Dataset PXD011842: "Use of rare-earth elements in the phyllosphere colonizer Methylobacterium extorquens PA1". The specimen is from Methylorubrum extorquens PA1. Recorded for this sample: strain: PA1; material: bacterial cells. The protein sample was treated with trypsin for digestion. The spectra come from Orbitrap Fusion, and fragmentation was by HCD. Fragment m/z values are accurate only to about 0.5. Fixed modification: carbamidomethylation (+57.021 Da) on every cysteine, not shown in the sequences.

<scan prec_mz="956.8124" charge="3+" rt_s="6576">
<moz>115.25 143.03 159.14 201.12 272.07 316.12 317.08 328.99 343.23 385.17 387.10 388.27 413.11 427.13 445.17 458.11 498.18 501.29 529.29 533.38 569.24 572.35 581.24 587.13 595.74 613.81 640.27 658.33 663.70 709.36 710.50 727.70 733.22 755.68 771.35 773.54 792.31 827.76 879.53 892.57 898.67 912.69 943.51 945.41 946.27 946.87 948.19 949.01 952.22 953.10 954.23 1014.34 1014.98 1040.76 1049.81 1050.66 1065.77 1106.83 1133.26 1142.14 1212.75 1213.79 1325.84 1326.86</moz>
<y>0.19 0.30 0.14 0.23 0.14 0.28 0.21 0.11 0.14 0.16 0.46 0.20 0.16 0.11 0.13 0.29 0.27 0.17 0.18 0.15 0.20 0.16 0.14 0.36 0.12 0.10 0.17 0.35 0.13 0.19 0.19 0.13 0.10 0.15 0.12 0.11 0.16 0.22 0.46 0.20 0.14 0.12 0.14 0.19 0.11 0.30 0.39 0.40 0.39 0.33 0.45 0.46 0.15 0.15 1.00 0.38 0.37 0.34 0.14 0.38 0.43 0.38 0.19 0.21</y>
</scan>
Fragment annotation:
mz,ion
1049.81,y19^2+
387.10,b4
1014.34,y18^2+
879.53,y9
1212.75,y11
1213.79,y11 13C
1065.77,y10
587.13,b6
658.33,b7
143.03,b2
458.11,b5
827.76,y15^2+
569.24,b6-18
1325.84,y12
709.36,y7
501.29,y5
640.27,b7-18
572.35,y6
1014.98,b19-18^2+
533.38,y10^2+
272.07,b3
159.14,immonium W
663.70,y12^2+
771.35,b8
Interpretation: AAEDAEAIADEETNLLFWGLHALAAAR (99%)
Mods: none
Monoisotopic mass: 2867.4090 Da
Error: +2.2 ppm
Matched intensity: 46%
Cleavages seen: 16 of 26
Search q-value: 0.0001
Precursor neutral mass: 2867.415 Da
Stretches of unproven order: D10-E12, T13-L15, G19-L20, L23-R27